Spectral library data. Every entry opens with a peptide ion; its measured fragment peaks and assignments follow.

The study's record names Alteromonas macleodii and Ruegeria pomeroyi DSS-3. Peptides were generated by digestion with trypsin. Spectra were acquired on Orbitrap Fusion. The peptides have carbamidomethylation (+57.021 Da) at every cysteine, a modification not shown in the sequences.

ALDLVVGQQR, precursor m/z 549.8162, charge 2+
m/z=157.1333, ab=43, label=a(2)
m/z=158.0921, ab=2, label=y(1)-NH3
m/z=171.1125, ab=2
m/z=171.1488, ab=2, label=VV-CO internal
m/z=175.1187, ab=11, label=y(1)
m/z=185.1282, ab=31, label=b(2)
m/z=185.1640, ab=4, label=LV-CO internal
m/z=186.0870, ab=2, label=GQ internal
m/z=199.1438, ab=2, label=VV internal
m/z=201.1229, ab=13, label=LD-CO internal
m/z=211.1800, ab=2
m/z=213.1593, ab=4, label=LV internal
m/z=225.1956, ab=1
m/z=228.1702, ab=2
m/z=229.1178, ab=21, label=LD internal
m/z=239.1749, ab=3
m/z=253.1903, ab=2
m/z=268.1399, ab=2
m/z=269.1228, ab=2
m/z=284.1967, ab=2
m/z=285.1546, ab=2, label=VGQ internal
m/z=286.1507, ab=8, label=y(2)-NH3
m/z=300.1548, ab=79, label=b(3)
m/z=303.1768, ab=5, label=y(2)
m/z=314.1446, ab=2, label=GQQ internal
m/z=328.1860, ab=12, label=DLV internal
m/z=342.2017, ab=4, label=LDL internal
m/z=354.2029, ab=5
m/z=368.2184, ab=2
m/z=370.1961, ab=1
m/z=380.1551, ab=1
m/z=381.2104, ab=1
m/z=385.2442, ab=12, label=a(4)
m/z=396.1964, ab=1
m/z=397.1825, ab=1
m/z=399.2229, ab=12
m/z=413.2390, ab=13, label=b(4)
m/z=414.2513, ab=2
m/z=427.2563, ab=2, label=DLVV internal
m/z=431.2355, ab=5, label=y(3)
m/z=437.1767, ab=1
m/z=441.2732, ab=1, label=LDLV internal
m/z=453.2202, ab=1
m/z=454.2037, ab=4
m/z=466.3021, ab=2
m/z=467.2863, ab=3
m/z=471.2305, ab=5, label=y(4)-NH3
m/z=484.3148, ab=4, label=a(5)
m/z=488.2568, ab=58, label=y(4)
m/z=498.2914, ab=2
m/z=512.3073, ab=4, label=b(5)
m/z=553.2723, ab=1
m/z=570.2990, ab=6, label=y(5)-NH3
m/z=587.3248, ab=100, label=y(5)
m/z=669.3665, ab=3, label=y(6)-NH3
m/z=686.3925, ab=55, label=y(6)
m/z=799.4767, ab=22, label=y(7)
m/z=897.4801, ab=2, label=y(8)-NH3
m/z=914.5034, ab=42, label=y(8)
Estimated probability: 99%

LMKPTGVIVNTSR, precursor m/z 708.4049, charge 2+
m/z=152.0566, ab=3
m/z=169.1334, ab=15
m/z=171.1126, ab=4, label=PT-CO internal
m/z=175.1189, ab=7, label=y(1)
m/z=199.1075, ab=4, label=PT internal
m/z=201.1232, ab=2
m/z=207.1126, ab=9
m/z=215.1212, ab=1
m/z=217.1367, ab=15, label=a(2)
m/z=226.1545, ab=4, label=KP internal
m/z=235.1073, ab=5
m/z=238.1184, ab=2, label=PTG-H2O internal
m/z=245.1313, ab=4, label=b(2)
m/z=256.1287, ab=3, label=PTG internal
m/z=260.1425, ab=13, label=MK internal
m/z=262.1499, ab=1, label=y(2)
m/z=272.1239, ab=2
m/z=282.1444, ab=2
m/z=292.1288, ab=7
m/z=296.1241, ab=2
m/z=314.1345, ab=3
m/z=327.2022, ab=6, label=KPT internal
m/z=355.1968, ab=6, label=PTGV internal
m/z=363.2006, ab=3, label=y(3)
m/z=401.1667, ab=2
m/z=416.2615, ab=4
m/z=460.2162, ab=2, label=y(4)-NH3
m/z=468.2818, ab=3, label=PTGVI internal
m/z=470.2817, ab=2, label=b(4)
m/z=477.2408, ab=3, label=y(4)
m/z=483.2920, ab=2
m/z=522.2958, ab=6, label=y(10)(2+)
m/z=524.2479, ab=3
m/z=525.2437, ab=3
m/z=545.3040, ab=3
m/z=567.3494, ab=2, label=PTGVIV internal
m/z=576.3096, ab=6, label=y(5)
m/z=577.3293, ab=4
m/z=586.3427, ab=14, label=y(11)(2+)
m/z=591.2986, ab=2
m/z=591.7981, ab=2
m/z=601.2851, ab=3
m/z=616.2880, ab=2
m/z=637.3318, ab=3
m/z=673.3585, ab=3
m/z=682.3628, ab=8
m/z=689.3931, ab=10, label=y(6)
m/z=772.4355, ab=2
m/z=781.4311, ab=4
m/z=788.4611, ab=3, label=y(7)
m/z=845.4844, ab=11, label=y(8)
m/z=887.4613, ab=3
m/z=910.4730, ab=3
m/z=928.5236, ab=2, label=y(9)-H2O
m/z=946.5310, ab=11, label=y(9)
m/z=950.4235, ab=2
m/z=960.5250, ab=6
m/z=981.5482, ab=1
m/z=999.5573, ab=3
m/z=1025.5153, ab=8
m/z=1027.5464, ab=4
m/z=1043.5833, ab=100, label=y(10)
m/z=1171.6814, ab=5, label=y(11)
m/z=1181.5889, ab=4
Estimated probability: 99%

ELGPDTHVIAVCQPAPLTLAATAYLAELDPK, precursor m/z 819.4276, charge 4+
m/z=155.0809, ab=7, label=GP internal
m/z=169.0965, ab=8, label=PA internal
m/z=175.1189, ab=4
m/z=178.0643, ab=10
m/z=183.1492, ab=16, label=PL-CO internal
m/z=187.1434, ab=5
m/z=197.1278, ab=11
m/z=201.0863, ab=9, label=AE internal
m/z=207.1130, ab=8, label=AY-CO internal
m/z=211.1438, ab=13, label=PL internal
m/z=215.1384, ab=34, label=a(2)
m/z=225.1223, ab=9, label=b(2)-H2O
m/z=226.1181, ab=11, label=QP internal
m/z=226.1539, ab=11, label=y(2)-H2O
m/z=235.1072, ab=15, label=AY internal
m/z=243.1326, ab=8, label=b(2)
m/z=244.1650, ab=100, label=y(2)
m/z=249.1587, ab=4
m/z=260.1051, ab=5, label=VC internal
m/z=289.0959, ab=36, label=CQ internal
m/z=294.1808, ab=39, label=PLT-H2O internal
m/z=297.1551, ab=5, label=QPA internal
m/z=312.1912, ab=25, label=PLT internal
m/z=348.1918, ab=4
m/z=359.1915, ab=13, label=y(3)
m/z=379.2354, ab=6, label=PAPL internal
m/z=428.2589, ab=9
m/z=462.2704, ab=4
m/z=472.2782, ab=11, label=y(4)
m/z=477.2355, ab=8
m/z=496.3113, ab=11, label=PLTLA internal
m/z=546.3218, ab=7
m/z=591.3063, ab=8
m/z=593.3666, ab=8, label=PAPLTL internal
m/z=601.3184, ab=12, label=y(5)
m/z=672.3578, ab=22, label=y(6)
m/z=705.3413, ab=9
m/z=710.8467, ab=4, label=b(13)(2+)
m/z=750.3535, ab=5, label=b(7)
m/z=784.4628, ab=8
m/z=785.4411, ab=22, label=y(7)
m/z=788.4429, ab=11
m/z=791.4056, ab=8
m/z=794.8900, ab=4, label=b(15)(2+)
m/z=831.4003, ab=9, label=b(8)-H2O
m/z=849.4135, ab=11, label=b(8)
m/z=901.5215, ab=9
m/z=944.4778, ab=16, label=b(9)-H2O
m/z=948.5052, ab=34, label=y(8)
m/z=962.4932, ab=10, label=b(9)
m/z=1015.5183, ab=23, label=b(10)-H2O
m/z=1019.5336, ab=19, label=y(9)
m/z=1033.5404, ab=24, label=b(10)
m/z=1035.5132, ab=11
m/z=1114.5820, ab=19, label=b(11)-H2O
m/z=1120.5872, ab=19, label=y(10)
m/z=1132.6019, ab=26, label=b(11)
m/z=1161.6079, ab=13
m/z=1191.6338, ab=15, label=y(11)
m/z=1262.6537, ab=11, label=y(12)
m/z=1290.6533, ab=8
m/z=1293.6332, ab=8
m/z=1420.6782, ab=13, label=b(13)
m/z=1589.7687, ab=7
Estimated probability: 99%

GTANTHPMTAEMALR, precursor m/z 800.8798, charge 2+
m/z=158.0924, ab=2, label=y(1)-NH3
m/z=159.0765, ab=2, label=b(2)
m/z=169.1336, ab=3
m/z=175.1188, ab=15, label=y(1)
m/z=178.1334, ab=9
m/z=186.0874, ab=2, label=AN internal
m/z=195.0887, ab=2
m/z=197.1285, ab=3
m/z=209.0921, ab=3
m/z=212.1029, ab=5, label=b(3)-H2O
m/z=223.1550, ab=49
m/z=226.1189, ab=3
m/z=230.1141, ab=2, label=b(3)
m/z=235.1192, ab=2, label=HP internal
m/z=239.1138, ab=4, label=TH internal
m/z=251.1499, ab=23
m/z=271.1769, ab=2, label=y(2)-NH3
m/z=311.1715, ab=4
m/z=315.2016, ab=9
m/z=332.1942, ab=3
m/z=356.2272, ab=3
m/z=359.2397, ab=2, label=y(3)
m/z=410.2415, ab=2
m/z=427.1968, ab=4, label=b(5)-H2O
m/z=445.2059, ab=4, label=b(5)
m/z=490.2791, ab=8, label=y(4)
m/z=510.2507, ab=4, label=y(9)(2+)
m/z=514.2977, ab=7
m/z=519.2329, ab=4
m/z=536.2578, ab=7
m/z=537.2446, ab=6
m/z=547.2319, ab=3, label=b(11)-H2O(2+)
m/z=554.2685, ab=17, label=a(6)
m/z=564.2545, ab=9, label=b(6)-H2O
m/z=565.2450, ab=3
m/z=569.7792, ab=7, label=y(10)-H2O(2+)
m/z=578.7872, ab=4, label=y(10)(2+)
m/z=582.2626, ab=15, label=b(6)
m/z=686.3249, ab=2, label=y(12)(2+)
m/z=690.3681, ab=2, label=y(6)
m/z=701.4294, ab=7
m/z=721.8427, ab=3, label=y(13)(2+)
m/z=779.4268, ab=5
m/z=783.3764, ab=4
m/z=791.4059, ab=6, label=y(7)
m/z=791.8800, ab=4, label=p-H2O(2+)
m/z=792.3757, ab=11, label=p-NH3(2+)
m/z=792.9075, ab=8
m/z=901.4400, ab=6
m/z=922.4509, ab=5, label=y(8)
m/z=938.4343, ab=2
m/z=945.5020, ab=4
m/z=972.4844, ab=3
m/z=1002.4843, ab=2, label=y(9)-NH3
m/z=1019.5000, ab=100, label=y(9)
m/z=1085.5635, ab=3
m/z=1087.5822, ab=1
m/z=1156.5596, ab=14, label=y(10)
m/z=1246.6327, ab=1
m/z=1257.6086, ab=4, label=y(11)
m/z=1282.6833, ab=3
m/z=1283.6648, ab=11
m/z=1287.6603, ab=2
m/z=1347.6570, ab=11
Estimated probability: 99%